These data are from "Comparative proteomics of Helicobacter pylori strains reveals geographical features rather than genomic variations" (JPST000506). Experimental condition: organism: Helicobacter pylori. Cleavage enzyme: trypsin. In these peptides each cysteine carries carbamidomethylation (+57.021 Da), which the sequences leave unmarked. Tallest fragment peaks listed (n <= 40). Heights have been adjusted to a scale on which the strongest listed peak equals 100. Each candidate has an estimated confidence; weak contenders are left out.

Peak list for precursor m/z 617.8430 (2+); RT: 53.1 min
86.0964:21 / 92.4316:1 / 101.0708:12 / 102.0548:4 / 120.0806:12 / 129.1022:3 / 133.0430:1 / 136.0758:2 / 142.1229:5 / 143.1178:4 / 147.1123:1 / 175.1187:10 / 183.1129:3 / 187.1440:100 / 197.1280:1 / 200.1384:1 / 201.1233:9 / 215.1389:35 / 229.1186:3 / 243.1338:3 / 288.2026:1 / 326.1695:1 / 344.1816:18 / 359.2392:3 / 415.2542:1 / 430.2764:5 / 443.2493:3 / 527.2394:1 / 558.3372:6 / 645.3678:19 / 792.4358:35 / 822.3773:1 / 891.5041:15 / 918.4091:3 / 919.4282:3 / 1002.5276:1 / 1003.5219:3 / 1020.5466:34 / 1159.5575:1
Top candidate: TIEVFSQAAIR (secure, 99%)
Formula: C55H91N15O17 | Monoisotopic mass: 1233.6717 Da | Precursor mass error: -0.2 ppm | Intensity explained: 92% | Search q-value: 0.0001 | Neutral mass: 1233.671 Da
Fragment annotation:
86.0964:21 [imm(L/I)] / 92.4316:1 [n/a] / 101.0708:12 [imm(Q)] / 102.0548:4 [imm(E)] / 120.0806:12 [imm(F)] / 129.1022:3 [n/a] / 133.0430:1 [n/a] / 136.0758:2 [n/a] / 142.1229:5 [n/a] / 143.1178:4 [n/a] / 147.1123:1 [n/a] / 175.1187:10 [y1] / 183.1129:3 [n/a] / 187.1440:100 [a2] / 197.1280:1 [b2-H2O] / 200.1384:1 [n/a] / 201.1233:9 [internal EV-CO] / 215.1389:35 [b2] / 229.1186:3 [internal EV] / 243.1338:3 [internal IE] / 288.2026:1 [y2] / 326.1695:1 [b3-H2O] / 344.1816:18 [b3] / 359.2392:3 [y3] / 415.2542:1 [a4] / 430.2764:5 [y4] / 443.2493:3 [b4] / 527.2394:1 [n/a] / 558.3372:6 [y5] / 645.3678:19 [y6] / 792.4358:35 [y7] / 822.3773:1 [n/a] / 891.5041:15 [y8] / 918.4091:3 [n/a] / 919.4282:3 [n/a] / 1002.5276:1 [y9-H2O] / 1003.5219:3 [y9-NH3] / 1020.5466:34 [y9] / 1159.5575:1 [n/a]